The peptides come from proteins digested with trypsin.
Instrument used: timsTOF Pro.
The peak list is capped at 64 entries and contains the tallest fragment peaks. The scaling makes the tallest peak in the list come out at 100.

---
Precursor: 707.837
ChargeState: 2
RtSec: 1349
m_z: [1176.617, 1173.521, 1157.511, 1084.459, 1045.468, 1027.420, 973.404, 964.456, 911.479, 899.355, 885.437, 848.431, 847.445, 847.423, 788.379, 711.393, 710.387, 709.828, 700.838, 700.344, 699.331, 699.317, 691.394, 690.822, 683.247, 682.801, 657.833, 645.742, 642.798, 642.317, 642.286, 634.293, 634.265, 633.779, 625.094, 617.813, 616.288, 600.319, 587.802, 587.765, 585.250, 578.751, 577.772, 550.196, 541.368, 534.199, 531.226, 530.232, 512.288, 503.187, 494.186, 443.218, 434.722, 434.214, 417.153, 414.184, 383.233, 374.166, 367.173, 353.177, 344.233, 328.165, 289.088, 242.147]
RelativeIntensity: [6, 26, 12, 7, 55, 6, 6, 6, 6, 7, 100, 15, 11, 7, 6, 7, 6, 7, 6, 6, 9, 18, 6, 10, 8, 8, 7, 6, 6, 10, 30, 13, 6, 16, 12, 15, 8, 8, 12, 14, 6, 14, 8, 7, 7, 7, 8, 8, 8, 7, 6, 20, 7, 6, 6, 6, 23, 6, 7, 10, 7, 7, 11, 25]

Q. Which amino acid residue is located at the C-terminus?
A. K = lysine.

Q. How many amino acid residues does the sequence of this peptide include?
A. It contains 11 residues.

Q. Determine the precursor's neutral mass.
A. 1413.659 Da, where the mass equals 2 times (m/z − 1.00728).

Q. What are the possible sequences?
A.
  LQQC(cam)PFEEHVK, 99%

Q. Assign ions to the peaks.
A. [(383.233, "y3"), (788.379, "y6"), (885.437, "y7"), (443.218, "y7^2"), (1045.468, "y8"), (1173.521, "y9"), (242.147, "b2"), (530.232, "b4"), (585.250, "b9^2"), (434.214, "y7-18^2"), (578.751, "y9-17^2"), (642.286, "y10-18^2"), (353.177, "b3-17"), (699.331, "precursor-17^2"), (374.166, "int(PFE)"), (417.153, "int(QQC(cam))"), (534.199, "int(C(cam)PFE)")]

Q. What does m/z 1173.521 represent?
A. m/z 1173.521 = y9; the last 9 residues (QCPFEEHVK), charge 1+.